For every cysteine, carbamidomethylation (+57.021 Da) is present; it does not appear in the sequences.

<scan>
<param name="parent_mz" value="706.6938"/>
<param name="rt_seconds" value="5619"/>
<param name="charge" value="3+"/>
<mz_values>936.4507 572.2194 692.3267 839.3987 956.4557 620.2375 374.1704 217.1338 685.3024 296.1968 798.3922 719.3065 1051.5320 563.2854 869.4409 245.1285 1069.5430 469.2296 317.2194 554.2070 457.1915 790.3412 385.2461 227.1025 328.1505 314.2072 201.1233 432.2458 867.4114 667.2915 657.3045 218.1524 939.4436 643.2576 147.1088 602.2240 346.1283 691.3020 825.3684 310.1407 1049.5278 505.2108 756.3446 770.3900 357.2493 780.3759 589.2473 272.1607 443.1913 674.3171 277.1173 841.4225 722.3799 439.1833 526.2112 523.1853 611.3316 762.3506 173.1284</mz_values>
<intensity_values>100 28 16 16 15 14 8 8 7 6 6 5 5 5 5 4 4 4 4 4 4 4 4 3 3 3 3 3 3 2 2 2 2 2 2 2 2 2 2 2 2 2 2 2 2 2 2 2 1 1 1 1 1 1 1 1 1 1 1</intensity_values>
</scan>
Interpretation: LSLAPETEDLIPFEMDVAK (almost certain, 99%)
PTMs: none | Formula: C95H152N20O32S | Mass error: -0.3 ppm | Intensity explained: 84% | Bonds covered: 14 of 18 | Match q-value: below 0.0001 | Source protein: 20beta-hydroxysteroid dehydrogenase (SMACR_07804, A0A8S8ZKZ8) | Position in protein: 51-69 | Species: Sordaria macrospora | Observed mass: 2117.060 Da
What each peak is: y2 218.1524, y3 317.2194, y4 432.2458, y5 563.2854, y6 692.3267, y7 839.3987, y8 936.4507, y9 1049.5278, y15²⁺ 867.4114, b2 201.1233, b3 314.2072, b4 385.2461, b6 611.3316, b8 841.4225, b9 956.4557, b10 1069.5430, y6-H2O 674.3171, b3-H2O 296.1968, b10-H2O 1051.5320, a2 173.1284, a4 357.2493, PF-CO internal 217.1338, PE internal 227.1025, PF internal 245.1285, SLA internal 272.1607, FE internal 277.1173, PET-H2O internal 310.1407, PET internal 328.1505, PFE internal 374.1704, PETE internal 457.1915, PFEM internal 505.2108, FEMD internal 523.1853, PETED internal 572.2194, PFEMD internal 620.2375, PETEDL internal 685.3024, PFEMDV internal 719.3065

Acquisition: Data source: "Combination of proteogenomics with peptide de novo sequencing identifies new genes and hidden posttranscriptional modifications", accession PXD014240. In terms of species, the sample is from Sordaria macrospora. Experimental condition: strain: R19027 (wild type); genotype: wild type; genome: PRJNA391581; material: mycelium; time: 7 days; medium: BMM liquid medium; method: trypsin digestion, pH 8. Proteins were proteolysed with trypsin.